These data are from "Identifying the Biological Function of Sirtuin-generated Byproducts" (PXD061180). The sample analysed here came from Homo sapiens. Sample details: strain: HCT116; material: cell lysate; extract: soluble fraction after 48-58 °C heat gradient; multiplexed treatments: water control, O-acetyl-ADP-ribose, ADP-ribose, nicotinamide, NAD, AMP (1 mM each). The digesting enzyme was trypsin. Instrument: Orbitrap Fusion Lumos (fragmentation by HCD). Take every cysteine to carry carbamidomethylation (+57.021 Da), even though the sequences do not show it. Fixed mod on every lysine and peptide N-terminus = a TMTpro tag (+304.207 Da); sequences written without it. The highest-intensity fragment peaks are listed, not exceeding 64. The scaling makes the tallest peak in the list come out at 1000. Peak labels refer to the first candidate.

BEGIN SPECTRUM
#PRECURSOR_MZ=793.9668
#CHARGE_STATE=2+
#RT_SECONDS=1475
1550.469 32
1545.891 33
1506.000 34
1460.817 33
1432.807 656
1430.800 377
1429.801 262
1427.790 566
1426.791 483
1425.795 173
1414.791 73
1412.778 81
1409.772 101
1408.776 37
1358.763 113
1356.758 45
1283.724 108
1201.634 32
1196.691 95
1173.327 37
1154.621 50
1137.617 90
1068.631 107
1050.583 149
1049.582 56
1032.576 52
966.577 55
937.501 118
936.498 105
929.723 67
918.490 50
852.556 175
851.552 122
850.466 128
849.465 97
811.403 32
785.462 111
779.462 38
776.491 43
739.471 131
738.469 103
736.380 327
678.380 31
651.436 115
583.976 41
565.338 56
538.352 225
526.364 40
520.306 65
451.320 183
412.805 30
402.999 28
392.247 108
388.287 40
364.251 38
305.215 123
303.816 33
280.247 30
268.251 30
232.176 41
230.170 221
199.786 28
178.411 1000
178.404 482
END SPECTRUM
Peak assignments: 305.215 is tag ion; 364.251 is a1; 392.247 is b1; 451.320 is y1; 520.306 is b2; 538.352 is y2; 651.436 is y3; 736.380 is b4; 738.469 is y4; 849.465 is b5; 851.552 is y5; 918.490 is b6-18; 936.498 is b6; 937.501 is b6+i; 966.577 is y6; 1049.582 is b7
Match: SQTDLSLSK
Posterior probability: 99%
Formula: C56[13C]14H121N13[15N]4O23
Share of listed intensity explained: 22%
Cleavages seen: 8 of 8
Source protein: Serpin B6 (SERPINB6, P35237)
Position in protein: 306-314
Species: Homo sapiens
Cleavage: one end was not made by the enzyme